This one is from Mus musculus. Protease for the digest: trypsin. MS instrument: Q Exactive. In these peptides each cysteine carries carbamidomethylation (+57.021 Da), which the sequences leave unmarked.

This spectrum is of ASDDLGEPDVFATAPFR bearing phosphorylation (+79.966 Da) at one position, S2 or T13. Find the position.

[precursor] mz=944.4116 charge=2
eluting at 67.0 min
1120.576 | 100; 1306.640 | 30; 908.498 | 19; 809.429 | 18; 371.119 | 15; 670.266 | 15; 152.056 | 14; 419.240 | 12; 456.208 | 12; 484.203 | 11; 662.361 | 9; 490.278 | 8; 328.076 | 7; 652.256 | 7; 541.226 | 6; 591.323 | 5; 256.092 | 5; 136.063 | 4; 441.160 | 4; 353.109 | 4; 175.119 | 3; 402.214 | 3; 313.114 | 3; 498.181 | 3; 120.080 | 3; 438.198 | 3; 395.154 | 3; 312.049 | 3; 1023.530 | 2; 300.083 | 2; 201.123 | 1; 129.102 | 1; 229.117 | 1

AS(ph)DDLGEPDVFATAPFR, with S2 as the site. Supporting ion data: y8 at 908.498, y10 at 1120.576 and y12 at 1306.640. Fit: S2, not T13.

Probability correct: 99%
Peaks accounted for: 175.12 y1 +R, 419.24 y3 +PF, 490.28 y4 +A, 591.32 y5 +T, 662.36 y6 +A, 809.43 y7 +F, 908.50 y8 +V, 1023.53 y9 +D, 1120.58 y10 +P, 1306.64 y12 +GE, 402.21 y3-NH3, 256.09 b3-H3PO4, 371.12 b4-H3PO4, 484.20 b5-H3PO4, 541.23 b6-H3PO4, 670.27 b7-H3PO4, 201.12 internal DL-CO, 229.12 internal DL, 120.08 imm(F)